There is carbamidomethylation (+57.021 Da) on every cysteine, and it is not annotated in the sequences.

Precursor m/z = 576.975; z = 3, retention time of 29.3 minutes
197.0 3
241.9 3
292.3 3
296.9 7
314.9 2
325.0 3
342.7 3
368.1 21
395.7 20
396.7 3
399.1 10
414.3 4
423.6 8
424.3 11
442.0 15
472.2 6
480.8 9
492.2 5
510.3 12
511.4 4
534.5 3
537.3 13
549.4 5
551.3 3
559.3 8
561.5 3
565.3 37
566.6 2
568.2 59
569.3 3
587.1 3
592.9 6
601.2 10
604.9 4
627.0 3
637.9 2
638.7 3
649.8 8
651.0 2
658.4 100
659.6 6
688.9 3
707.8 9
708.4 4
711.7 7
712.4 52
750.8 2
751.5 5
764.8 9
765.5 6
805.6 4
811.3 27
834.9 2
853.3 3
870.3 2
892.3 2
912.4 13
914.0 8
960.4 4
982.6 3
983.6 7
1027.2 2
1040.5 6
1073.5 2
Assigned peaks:
399.1,y7²⁺
960.4,y8
480.8,y8²⁺
1073.5,y9
537.3,y9²⁺
601.2,y10²⁺
658.4,y11²⁺
707.8,y12²⁺
764.8,y13²⁺
414.3,b4
510.3,b5-H2O
565.3,b10-H2O²⁺ or y5-H2O
511.4,b5-H2O 13C
Candidate: EANVNQLYLTHISAR (99%)
Modifications: none; Chemical formula: C75H121N23O24; Intensity explained: 36%; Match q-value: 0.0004; Organism: Trichococcus patagoniensis; Neutral mass: 1727.903 Da

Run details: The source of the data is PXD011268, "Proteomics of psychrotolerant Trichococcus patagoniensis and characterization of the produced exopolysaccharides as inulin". Origin (species): Trichococcus patagoniensis. Experimental condition: strain: DSM 18806T; material: cells; treatment: growth at 30 °C; extract: French press lysate, in-gel tryptic digest; fraction: gel slice c. Proteins were proteolysed with trypsin. Measured on LTQ Orbitrap (CID). The fragment scans are low resolution (about ±0.5 m/z).